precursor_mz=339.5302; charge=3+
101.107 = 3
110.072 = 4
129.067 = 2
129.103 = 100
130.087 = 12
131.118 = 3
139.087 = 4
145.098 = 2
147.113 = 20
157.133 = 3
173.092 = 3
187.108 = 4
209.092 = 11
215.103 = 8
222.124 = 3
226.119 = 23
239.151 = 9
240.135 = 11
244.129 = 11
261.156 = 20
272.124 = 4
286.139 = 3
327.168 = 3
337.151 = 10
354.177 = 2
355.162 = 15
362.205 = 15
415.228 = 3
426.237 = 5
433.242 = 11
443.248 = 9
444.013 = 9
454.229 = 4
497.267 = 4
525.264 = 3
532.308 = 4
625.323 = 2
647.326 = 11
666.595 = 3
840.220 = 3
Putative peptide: IQKDVATNK
Confidence: high
Elemental formula: C43H77N13O15
Theoretical neutral mass: 1015.5662 Da
Precursor neutral mass: 1015.569 Da
Order taken from the database: I1-D4
Peak assignments:
m/z 147.113: y_1
m/z 261.156: y_2
m/z 362.205: y_3
m/z 433.242: y_4
m/z 532.308: y_5
m/z 129.103: y_1-H2O
m/z 130.087: y_1-NH3
m/z 244.129: y_2-NH3
m/z 173.092: y_3-NH3++
m/z 415.228: y_4-H2O
m/z 443.248: y_8-H2O++
m/z 286.139: internal-DVA
m/z 101.107: Imm-K

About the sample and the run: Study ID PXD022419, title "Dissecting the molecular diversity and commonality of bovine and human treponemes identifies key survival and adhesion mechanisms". Recorded for this sample: material: cell pellet. Digestion: trypsin. Acquisition was done on Q Exactive.